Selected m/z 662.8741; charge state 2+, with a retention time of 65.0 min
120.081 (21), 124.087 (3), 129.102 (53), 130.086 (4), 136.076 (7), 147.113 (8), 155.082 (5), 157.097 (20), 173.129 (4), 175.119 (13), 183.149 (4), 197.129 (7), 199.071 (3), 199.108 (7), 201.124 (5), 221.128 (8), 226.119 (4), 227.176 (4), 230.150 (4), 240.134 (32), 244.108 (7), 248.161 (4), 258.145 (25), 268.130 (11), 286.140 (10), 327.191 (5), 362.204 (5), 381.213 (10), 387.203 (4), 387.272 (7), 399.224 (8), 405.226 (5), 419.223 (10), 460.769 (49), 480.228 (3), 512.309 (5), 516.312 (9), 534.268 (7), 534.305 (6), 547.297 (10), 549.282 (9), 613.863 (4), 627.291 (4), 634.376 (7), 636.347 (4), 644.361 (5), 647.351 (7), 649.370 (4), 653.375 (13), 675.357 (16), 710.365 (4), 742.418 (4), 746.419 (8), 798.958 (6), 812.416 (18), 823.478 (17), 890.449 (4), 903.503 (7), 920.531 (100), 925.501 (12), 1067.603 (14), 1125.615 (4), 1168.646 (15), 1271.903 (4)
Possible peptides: {"[+43.0058]-ITFPGLHELVR": 0.99}
Modified residues: carbamylation on the N-terminus | Molecular formula: C61H97N17O16 | Mass error: +2.8 ppm | Explained intensity: 63% | From protein: Tyrosine-protein kinase Lck (LCK, P06239) | Residues: 197-207 | Stretches of unproven order: G5-L6, L9-V10
Assigned peaks: 120.081 = imm. F, 129.102 = a1, 155.082 = internal PG, 157.097 = b1, 175.119 = y1, 230.150 = a2, 240.134 = b2-H2O, 258.145 = b2, 327.191 = y5^2+, 387.203 = b3-H2O, 387.272 = y3, 405.226 = internal PGLH, 460.769 = y8^2+, 516.312 = y4, 534.268 = internal PGLHE, 534.305 = y9^2+, 636.347 = y5-NH3, 647.351 = internal PGLHEL, 653.375 = y5, 823.478 = y7, 903.503 = y8-NH3, 920.531 = y8, 1067.603 = y9, 1168.646 = y10

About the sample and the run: Species: Homo sapiens. The sample: clinical group: histologically normal; time: adult; material: natural killer cells; extract: basic reversed-phase peptide fractionation; method: basic reversed-phase fractionation, LTQ Orbitrap Elite; fraction: 11. The proteins underwent trypsin digestion. Fragmentation technique: HCD.